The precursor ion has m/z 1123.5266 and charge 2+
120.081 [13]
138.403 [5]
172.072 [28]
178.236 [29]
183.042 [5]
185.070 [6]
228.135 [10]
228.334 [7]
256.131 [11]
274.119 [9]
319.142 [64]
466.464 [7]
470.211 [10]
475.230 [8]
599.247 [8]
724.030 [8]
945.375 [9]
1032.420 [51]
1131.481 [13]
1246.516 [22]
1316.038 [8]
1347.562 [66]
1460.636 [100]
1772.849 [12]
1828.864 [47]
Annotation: imm F (120.081); b2 (172.072); GPT internal (256.131); b3 (319.142); y3 (470.211); b5 (475.230); y4 (599.247); y7 (945.375); y8 (1032.420); y9 (1131.481); y10 (1246.516); y11 (1347.562); y12 (1460.636); y16 (1828.864)
Likeliest peptide: GNFVGPTILTDVSTNMEC[Carbamidomethyl]YK
P(correct): 99%
Mods: carbamidomethylation on C18
Precursor mass error: -0.4 ppm
Intensity explained: 81%
Bonds covered: 12 of 19
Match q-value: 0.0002
Measured neutral mass: 2245.039 Da
Order taken from the database: G1-N2, P6-I8, T14-M16, C18-K20

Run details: Species listed for the study: Spodoptera frugiperda and Trichoplusia ni. Experimental condition: strain: High Five; material: cells; extract: tryptic peptides, high pH reversed-phase prefractionated; method: MaxQuant Andromeda peak list, HCD FTMS. For digestion, trypsin was used. Peaks come from MaxQuant's processed lists, in which most multiply charged fragments are given as 1+.